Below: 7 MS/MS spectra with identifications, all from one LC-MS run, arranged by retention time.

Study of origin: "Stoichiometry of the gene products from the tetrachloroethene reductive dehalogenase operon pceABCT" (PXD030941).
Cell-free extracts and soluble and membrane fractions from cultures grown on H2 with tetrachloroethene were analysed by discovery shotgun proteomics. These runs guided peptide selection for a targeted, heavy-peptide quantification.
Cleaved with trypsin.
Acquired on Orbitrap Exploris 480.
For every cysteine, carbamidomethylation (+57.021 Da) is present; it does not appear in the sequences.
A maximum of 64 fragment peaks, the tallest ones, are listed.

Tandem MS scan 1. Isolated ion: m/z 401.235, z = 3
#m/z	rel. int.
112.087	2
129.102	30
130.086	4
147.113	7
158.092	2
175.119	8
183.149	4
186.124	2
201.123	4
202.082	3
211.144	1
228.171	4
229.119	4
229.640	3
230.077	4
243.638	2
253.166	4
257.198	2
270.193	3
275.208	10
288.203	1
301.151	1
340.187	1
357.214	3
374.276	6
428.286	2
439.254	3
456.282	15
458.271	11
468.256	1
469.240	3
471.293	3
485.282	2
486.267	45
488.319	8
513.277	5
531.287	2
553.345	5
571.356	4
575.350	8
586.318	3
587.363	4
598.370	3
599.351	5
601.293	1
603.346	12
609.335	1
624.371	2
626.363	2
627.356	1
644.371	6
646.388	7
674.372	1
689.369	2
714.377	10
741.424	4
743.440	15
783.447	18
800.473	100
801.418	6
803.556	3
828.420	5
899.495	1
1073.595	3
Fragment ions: [(486.267, "b4"), (129.102, "y1-H2O"), (603.346, "y5"), (458.271, "a4"), (275.208, "y2"), (714.377, "b6"), (488.319, "y4"), (147.113, "y1"), (374.276, "y3"), (828.420, "b7"), (599.351, "b5"), (253.166, "b2-NH3"), (130.086, "y1-NH3"), (571.356, "a5"), (586.318, "y5-NH3"), (471.293, "y4-NH3"), (469.240, "b4-NH3"), (270.193, "b2"), (257.198, "y2-H2O"), (112.087, "R-NH3 immonium"), (243.638, "b4++"), (468.256, "b4-H2O")]
Match: LRSEIDNVKK
Match confidence: 99%
Matched intensity: 40%

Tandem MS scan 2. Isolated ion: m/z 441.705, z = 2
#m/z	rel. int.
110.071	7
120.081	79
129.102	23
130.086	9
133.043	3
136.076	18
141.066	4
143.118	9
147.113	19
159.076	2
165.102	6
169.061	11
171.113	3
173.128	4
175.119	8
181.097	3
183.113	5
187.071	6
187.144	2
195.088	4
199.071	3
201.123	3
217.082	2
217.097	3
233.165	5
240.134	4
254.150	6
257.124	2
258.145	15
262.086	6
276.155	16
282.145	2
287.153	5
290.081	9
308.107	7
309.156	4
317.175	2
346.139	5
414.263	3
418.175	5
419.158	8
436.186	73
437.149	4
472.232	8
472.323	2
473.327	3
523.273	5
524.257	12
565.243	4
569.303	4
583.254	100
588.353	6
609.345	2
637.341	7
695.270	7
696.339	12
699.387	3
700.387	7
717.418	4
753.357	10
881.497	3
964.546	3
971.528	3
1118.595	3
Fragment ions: [(583.254, "y4"), (120.081, "F immonium"), (436.186, "y3"), (129.102, "y1-H2O"), (147.113, "y1"), (276.155, "y2"), (258.145, "y2-H2O"), (696.339, "y5"), (169.061, "b2-H2O"), (753.357, "y6"), (143.118, "GL-CO internal"), (130.086, "y1-NH3"), (290.081, "CE internal"), (419.158, "y3-NH3"), (308.107, "FC internal"), (187.071, "b2"), (262.086, "CE-CO internal"), (418.175, "y3-H2O"), (437.149, "FCE internal"), (565.243, "y4-H2O"), (133.043, "C(cam) immonium"), (171.113, "GL internal"), (282.145, "b3-H2O"), (159.076, "a2")]
Match: EGLFCEK
Match confidence: 99%
Matched intensity: 70%

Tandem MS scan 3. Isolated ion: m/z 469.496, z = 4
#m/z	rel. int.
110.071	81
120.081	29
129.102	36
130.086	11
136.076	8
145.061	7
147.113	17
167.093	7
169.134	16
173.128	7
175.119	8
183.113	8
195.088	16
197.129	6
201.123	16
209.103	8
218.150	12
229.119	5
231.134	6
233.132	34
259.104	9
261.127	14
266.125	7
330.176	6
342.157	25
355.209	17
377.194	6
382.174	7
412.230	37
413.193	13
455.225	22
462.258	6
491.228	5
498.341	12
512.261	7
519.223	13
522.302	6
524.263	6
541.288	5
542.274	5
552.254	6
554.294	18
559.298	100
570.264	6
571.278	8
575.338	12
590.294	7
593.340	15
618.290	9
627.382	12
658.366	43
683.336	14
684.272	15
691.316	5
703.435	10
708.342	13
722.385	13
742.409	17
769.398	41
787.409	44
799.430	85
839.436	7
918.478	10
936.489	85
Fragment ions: [(129.102, "y1-H2O"), (147.113, "y1"), (575.338, "y5"), (130.086, "y1-NH3"), (703.435, "y6"), (136.076, "Y immonium"), (462.258, "y4")]
Match: NPNYRDPDSIKLDSIK
Match confidence: 90%
Matched intensity: 9%
Likely co-fragmented peptide: M[Oxidation]LSGGGVEVFGHAK/3 at m/z 468.90, with y2 218.150, b2 261.127, y3 355.209, y4 412.230, b6 519.223, y5 559.298, b7 618.290, y6 658.366, y7 787.409

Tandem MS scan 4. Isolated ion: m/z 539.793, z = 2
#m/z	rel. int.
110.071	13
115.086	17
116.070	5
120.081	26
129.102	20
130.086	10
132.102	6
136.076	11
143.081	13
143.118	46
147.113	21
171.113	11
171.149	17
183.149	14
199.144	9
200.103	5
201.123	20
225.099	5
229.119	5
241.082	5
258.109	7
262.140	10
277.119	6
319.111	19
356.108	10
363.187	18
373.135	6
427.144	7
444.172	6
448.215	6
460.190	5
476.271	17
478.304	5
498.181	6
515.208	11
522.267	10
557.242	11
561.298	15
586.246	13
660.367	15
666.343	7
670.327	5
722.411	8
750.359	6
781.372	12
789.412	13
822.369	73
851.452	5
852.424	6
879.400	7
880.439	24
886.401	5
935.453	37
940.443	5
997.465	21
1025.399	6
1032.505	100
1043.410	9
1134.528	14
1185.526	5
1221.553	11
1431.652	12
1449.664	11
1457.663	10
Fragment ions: [(880.439, "y8"), (147.113, "y1"), (129.102, "y1-H2O"), (171.149, "a2"), (781.372, "y7"), (136.076, "Y immonium"), (130.086, "y1-NH3"), (199.144, "b2"), (666.343, "y6")]
Match: VVVDGYELGK
Match confidence: 90%
Matched intensity: 15%
Likely co-fragmented peptide: AAFEVLESGR/2 at m/z 539.78, with b2 143.081, y4 448.215, y5 561.298, y6 660.367, y7 789.412

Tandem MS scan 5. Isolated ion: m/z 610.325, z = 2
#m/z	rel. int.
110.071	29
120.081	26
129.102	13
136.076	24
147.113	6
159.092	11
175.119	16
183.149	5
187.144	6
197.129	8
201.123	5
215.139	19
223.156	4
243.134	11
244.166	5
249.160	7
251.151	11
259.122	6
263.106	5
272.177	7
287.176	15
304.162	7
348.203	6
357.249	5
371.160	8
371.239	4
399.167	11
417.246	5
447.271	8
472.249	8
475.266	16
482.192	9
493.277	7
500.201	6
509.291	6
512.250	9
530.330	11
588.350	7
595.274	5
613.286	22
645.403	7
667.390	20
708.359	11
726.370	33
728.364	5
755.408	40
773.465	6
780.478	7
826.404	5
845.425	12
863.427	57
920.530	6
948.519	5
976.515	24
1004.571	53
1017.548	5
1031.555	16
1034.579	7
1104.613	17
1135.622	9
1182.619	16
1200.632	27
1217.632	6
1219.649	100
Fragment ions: [(1219.649, "parent"), (120.081, "F immonium"), (1104.613, "y9"), (475.266, "y4-NH3"), (175.119, "y1"), (588.350, "y5-NH3"), (728.364, "b6"), (417.246, "y7++"), (948.519, "y8")]
Match: DRDDIIFGLR
Match confidence: 90%
Matched intensity: 22%

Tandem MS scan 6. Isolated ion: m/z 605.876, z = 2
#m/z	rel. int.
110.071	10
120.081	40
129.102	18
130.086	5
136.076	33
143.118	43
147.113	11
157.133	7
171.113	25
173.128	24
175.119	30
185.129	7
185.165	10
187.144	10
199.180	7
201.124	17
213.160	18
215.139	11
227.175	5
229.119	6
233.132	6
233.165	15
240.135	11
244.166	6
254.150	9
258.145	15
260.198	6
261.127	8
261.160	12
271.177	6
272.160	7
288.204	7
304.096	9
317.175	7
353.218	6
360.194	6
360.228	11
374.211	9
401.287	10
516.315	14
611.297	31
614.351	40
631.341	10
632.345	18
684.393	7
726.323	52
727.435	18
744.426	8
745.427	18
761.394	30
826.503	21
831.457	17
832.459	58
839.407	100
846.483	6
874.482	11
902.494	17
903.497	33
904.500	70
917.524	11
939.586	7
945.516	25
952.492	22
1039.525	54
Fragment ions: [(143.118, "a2"), (614.351, "y6"), (171.113, "b2"), (826.503, "y8"), (129.102, "y1-H2O"), (727.435, "y7"), (258.145, "y3-NH3"), (147.113, "y1"), (254.150, "b3-H2O"), (939.586, "y9"), (272.160, "b3"), (244.166, "a3"), (130.086, "y1-NH3")]
Match: AVTLVIPELAGK
Match confidence: 99%
Matched intensity: 19%

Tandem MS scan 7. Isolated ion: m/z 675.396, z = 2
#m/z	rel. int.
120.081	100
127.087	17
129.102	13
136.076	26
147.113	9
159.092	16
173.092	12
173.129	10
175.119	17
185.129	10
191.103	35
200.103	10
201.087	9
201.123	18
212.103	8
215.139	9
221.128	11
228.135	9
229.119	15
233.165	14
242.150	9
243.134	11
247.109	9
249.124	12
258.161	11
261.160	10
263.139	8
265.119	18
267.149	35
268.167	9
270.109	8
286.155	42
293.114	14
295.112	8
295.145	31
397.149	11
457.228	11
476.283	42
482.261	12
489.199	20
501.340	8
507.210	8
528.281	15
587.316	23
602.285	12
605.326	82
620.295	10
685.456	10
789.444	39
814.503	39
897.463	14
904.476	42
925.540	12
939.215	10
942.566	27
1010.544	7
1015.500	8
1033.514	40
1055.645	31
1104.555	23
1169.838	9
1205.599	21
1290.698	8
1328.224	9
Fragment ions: [(120.081, "F immonium"), (814.503, "y7"), (267.149, "a2"), (1055.645, "y9"), (295.145, "b2"), (942.566, "y8"), (129.102, "y1-H2O"), (925.540, "y8-NH3"), (685.456, "y6"), (147.113, "y1"), (501.340, "y4")]
Match: FFIQEALQLLK
Match confidence: 99%
Matched intensity: 26%